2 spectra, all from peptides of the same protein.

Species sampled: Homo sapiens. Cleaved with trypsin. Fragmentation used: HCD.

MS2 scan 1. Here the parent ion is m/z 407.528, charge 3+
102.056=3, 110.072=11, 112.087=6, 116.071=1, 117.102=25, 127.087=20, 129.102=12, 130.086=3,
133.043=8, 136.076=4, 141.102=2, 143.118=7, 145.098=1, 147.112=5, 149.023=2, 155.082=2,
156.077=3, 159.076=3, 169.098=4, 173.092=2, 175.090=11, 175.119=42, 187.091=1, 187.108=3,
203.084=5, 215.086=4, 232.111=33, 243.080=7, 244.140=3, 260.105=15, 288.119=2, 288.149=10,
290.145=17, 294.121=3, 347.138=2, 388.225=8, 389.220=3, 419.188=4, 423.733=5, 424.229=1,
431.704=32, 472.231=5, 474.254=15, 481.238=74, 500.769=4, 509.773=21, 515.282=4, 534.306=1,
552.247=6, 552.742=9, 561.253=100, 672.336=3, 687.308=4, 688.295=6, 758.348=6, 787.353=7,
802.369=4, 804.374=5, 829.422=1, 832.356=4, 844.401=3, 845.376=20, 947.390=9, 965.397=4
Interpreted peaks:
175.119  y1
290.145  y2
419.188  y3
288.149  y4^2
431.704  y7^2
481.238  y8^2
561.253  y9^2
260.105  b2
687.308  y5-NH3
758.348  y6-NH3
845.376  y7-NH3
472.231  y8-H2O^2
552.247  y9-H2O^2
552.742  y9-NH3^2
232.111  a2
159.076  internal SA
169.098  internal VS-H2O
187.108  internal VS
288.119  internal SAE
347.138  internal C(+57.02)VS
102.056  immonium E
112.087  immonium R-NH3
133.043  immonium C(cam)
Interpretation: VC(+57.02)VSAEREN(+0.98)R - 0.99

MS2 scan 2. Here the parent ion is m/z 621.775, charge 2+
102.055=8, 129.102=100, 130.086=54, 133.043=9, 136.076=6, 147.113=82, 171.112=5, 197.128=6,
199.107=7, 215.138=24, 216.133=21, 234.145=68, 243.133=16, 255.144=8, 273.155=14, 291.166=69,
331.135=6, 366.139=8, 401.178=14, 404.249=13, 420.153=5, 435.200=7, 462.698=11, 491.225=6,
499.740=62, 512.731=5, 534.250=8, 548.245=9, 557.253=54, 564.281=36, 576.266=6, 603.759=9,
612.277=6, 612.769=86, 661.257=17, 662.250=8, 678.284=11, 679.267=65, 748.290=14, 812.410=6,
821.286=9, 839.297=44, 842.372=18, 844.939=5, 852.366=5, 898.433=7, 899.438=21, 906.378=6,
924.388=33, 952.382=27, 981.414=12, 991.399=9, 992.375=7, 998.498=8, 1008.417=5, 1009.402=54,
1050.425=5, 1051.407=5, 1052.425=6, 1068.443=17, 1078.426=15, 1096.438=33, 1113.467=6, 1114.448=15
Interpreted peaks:
147.113  y1
234.145  y2
291.166  y3
404.249  y4
564.281  y5
842.372  y7
499.740  y8^2
557.253  y9^2
401.178  b3
679.267  b5
839.297  b6
420.153  b6^2
952.382  b7
1009.402  b8
1096.438  b9
129.102  y1-H2O
130.086  y1-NH3
216.133  y2-H2O
273.155  y3-H2O
491.225  y8-NH3^2
548.245  y9-H2O^2
661.257  b5-H2O
331.135  b5-H2O^2
821.286  b6-H2O
991.399  b8-H2O
992.375  b8-NH3
1078.426  b9-H2O
102.055  a1
924.388  a7
981.414  a8
1068.443  a9
612.769  parent-H2O^2
171.112  internal LG
435.200  internal N(+0.98)RY
133.043  immonium C(cam)
136.076  immonium Y
Interpretation: EN(+0.98)RYDC(+57.02)LGSK - 0.99

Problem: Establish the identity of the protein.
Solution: Outer dense fiber protein 1 (ODF1, Q14990).

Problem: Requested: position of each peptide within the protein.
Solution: VCVSAERENR (148-157), ENRYDCLGSK (155-164).

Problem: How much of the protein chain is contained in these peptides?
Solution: 17 of 250 residues (7%).